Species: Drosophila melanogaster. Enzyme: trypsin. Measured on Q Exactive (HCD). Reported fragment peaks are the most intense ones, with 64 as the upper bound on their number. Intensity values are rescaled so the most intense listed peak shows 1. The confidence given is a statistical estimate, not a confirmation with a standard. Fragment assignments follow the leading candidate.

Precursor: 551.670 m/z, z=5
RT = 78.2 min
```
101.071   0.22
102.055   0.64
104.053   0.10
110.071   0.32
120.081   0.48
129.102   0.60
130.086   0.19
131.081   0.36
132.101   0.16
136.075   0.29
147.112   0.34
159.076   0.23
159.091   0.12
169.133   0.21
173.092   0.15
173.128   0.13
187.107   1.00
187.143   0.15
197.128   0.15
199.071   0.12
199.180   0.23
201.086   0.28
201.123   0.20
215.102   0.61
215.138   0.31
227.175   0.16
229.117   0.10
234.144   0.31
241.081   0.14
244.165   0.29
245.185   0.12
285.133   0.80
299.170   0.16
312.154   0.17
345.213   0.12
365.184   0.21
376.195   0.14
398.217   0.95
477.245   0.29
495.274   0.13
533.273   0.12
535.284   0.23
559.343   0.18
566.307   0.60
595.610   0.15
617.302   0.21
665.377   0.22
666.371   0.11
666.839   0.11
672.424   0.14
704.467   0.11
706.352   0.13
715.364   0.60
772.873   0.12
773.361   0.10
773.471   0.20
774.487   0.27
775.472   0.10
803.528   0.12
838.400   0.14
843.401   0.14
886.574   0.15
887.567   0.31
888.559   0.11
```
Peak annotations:
imm. Q 101.071
imm. E 102.055
imm. M 104.053
imm. H 110.071
imm. F 120.081
y1-H2O 129.102
y1-NH3 130.086
y1 147.112
y2 234.144
b2 285.133
internal DPV 312.154
y3 365.184
b3 398.217
y12^3+ 477.245
b4 495.274
b5 566.307
y10^2+ 617.302
b6 665.377
y11^2+ 666.839
y6 706.352
y12^2+ 715.364
y13^2+ 772.873
Peptide call: FHIPAVESAEEDPVDKFHQNVMSK - 99%
Elemental formula: C122H184N32O39S; Theoretical neutral mass: 2753.3119 Da; Explained intensity: 47%; Cleavages seen: 13 of 23; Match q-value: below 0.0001; Organism: Drosophila melanogaster; Precursor neutral mass: 2753.314 Da; Stretches of unproven order: F1-H2, E7-E11, D15-H18, Q19-V21